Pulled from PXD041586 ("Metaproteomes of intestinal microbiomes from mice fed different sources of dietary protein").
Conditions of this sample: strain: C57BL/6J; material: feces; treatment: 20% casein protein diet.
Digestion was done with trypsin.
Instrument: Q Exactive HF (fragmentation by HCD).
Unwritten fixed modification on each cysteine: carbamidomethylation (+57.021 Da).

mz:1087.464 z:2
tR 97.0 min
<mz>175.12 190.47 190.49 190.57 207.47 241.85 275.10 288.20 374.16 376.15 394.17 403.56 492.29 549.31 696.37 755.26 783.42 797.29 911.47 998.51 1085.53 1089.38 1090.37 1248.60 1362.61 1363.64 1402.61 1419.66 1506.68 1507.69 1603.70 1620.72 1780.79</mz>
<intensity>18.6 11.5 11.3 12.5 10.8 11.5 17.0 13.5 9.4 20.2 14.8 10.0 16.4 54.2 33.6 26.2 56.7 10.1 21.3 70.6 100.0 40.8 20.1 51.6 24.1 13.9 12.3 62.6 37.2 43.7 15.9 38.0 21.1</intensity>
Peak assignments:
- 175.12: y(1) +R
- 288.20: y(2) +L
- 492.29: y(4) +GF
- 549.31: y(5) +G
- 696.37: y(6) +F
- 783.42: y(7) +S
- 911.47: y(8) +Q
- 998.51: y(9) +S
- 1085.53: y(10) +S
- 1248.60: y(11) +Y
- 1419.66: y(13) +GN
- 1506.68: y(14) +S
- 1620.72: y(15) +N
- 1780.79: y(16) +C
- 394.17: b(3) +[+42.0106]-SYT
- 755.26: b(6) +CNS
- 1089.38: b(9) +GNY
- 1402.61: y(13)-NH3
- 1603.70: y(15)-NH3
- 275.10: b(2)-H2O
- 376.15: b(3)-H2O
- 1507.69: y(14) M+1
Putative peptide: [+42.0106]-SYTCNSGNYSSQSFGGFLR
Chance of being right: 99%
Chemical formula: C93H132N26O33S; Calculated monoisotopic mass: 2172.9171 Da; Bonds covered: 14 of 18; From protein: Keratin-associated protein 15-1 (Krtap15-1, Q9QZU5); Protein positions: 2-20; Precursor neutral mass: 2172.913 Da; Order not fixed by the main ion series: S1-T3, G7-N8, G16-F17